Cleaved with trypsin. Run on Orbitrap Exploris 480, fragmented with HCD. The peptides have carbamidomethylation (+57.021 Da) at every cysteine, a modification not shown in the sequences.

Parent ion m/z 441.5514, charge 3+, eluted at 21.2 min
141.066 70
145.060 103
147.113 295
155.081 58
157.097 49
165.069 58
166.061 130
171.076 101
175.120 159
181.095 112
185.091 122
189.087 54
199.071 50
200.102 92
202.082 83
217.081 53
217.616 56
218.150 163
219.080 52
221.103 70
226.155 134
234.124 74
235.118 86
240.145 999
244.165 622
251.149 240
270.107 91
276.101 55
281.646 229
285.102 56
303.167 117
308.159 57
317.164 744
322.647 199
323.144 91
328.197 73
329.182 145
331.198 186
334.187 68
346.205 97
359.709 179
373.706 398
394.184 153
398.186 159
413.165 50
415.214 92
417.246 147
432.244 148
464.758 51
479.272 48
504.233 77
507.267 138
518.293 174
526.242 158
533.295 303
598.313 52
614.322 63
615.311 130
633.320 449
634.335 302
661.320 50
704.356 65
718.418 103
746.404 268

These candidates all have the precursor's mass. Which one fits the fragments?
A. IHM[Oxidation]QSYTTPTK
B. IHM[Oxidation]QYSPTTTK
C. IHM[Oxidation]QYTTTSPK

Answer: C (IHM[Oxidation]QYTTTSPK).

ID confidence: firm
Annotation: 147.113 (y1) | 157.097 (y3-H2O++) | 226.155 (y2-H2O) | 244.165 (y2) | 251.149 (b2) | 331.198 (y3) | 334.187 (b3-CH4SO) | 398.186 (b3) | 415.214 (y4-NH3) | 432.244 (y4) | 526.242 (b4) | 533.295 (y5) | 634.335 (y6)